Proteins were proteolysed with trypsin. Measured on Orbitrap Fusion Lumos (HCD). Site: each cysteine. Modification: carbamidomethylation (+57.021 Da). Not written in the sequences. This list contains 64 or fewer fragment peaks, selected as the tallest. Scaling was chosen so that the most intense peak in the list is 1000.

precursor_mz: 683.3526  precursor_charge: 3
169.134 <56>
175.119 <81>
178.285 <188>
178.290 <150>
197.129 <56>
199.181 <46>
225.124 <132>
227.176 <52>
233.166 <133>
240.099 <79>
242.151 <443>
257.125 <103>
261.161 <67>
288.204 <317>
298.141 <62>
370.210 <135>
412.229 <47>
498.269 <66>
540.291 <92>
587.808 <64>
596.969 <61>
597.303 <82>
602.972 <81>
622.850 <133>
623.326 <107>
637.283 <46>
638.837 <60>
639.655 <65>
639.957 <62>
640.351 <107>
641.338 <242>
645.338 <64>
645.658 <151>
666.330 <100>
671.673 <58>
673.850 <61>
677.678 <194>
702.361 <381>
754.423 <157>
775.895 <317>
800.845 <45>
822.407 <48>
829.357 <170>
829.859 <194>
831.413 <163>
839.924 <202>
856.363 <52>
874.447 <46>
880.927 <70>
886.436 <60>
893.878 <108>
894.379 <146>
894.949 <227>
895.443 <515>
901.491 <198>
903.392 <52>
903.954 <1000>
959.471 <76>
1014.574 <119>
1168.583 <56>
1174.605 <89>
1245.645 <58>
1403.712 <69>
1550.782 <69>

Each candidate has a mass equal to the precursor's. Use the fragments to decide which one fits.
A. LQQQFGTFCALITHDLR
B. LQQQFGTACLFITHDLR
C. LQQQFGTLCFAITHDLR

B fits best. Matches (b and y ions) = 19 for A, 24 for B and 19 for C.

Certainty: 0.99
Fragment annotation: y1 175.119, b2-NH3 225.124, LF-CO internal 233.166, b2 242.151, QQ internal 257.125, LF internal 261.161, y2 288.204, b3 370.210, b4 498.269, y4 540.291, y9 2+ 587.808, y15 3+ 602.972, y10 2+ 623.326, y5 641.338, b5 645.338, y16 3+ 645.658, y11 2+ 673.850, p-NH3 3+ 677.678, b6 702.361, y6 754.423, y13 2+ 775.895, y14-NH3 2+ 831.413, y14 2+ 839.924, b8 874.447, b15 2+ 880.927, y15-H2O 2+ 894.949, y15-NH3 2+ 895.443, y7 901.491, y15 2+ 903.954, y16-NH3 2+ 959.471, y8 1014.574, y9 1174.605, y10 1245.645, y12 1403.712, y13 1550.782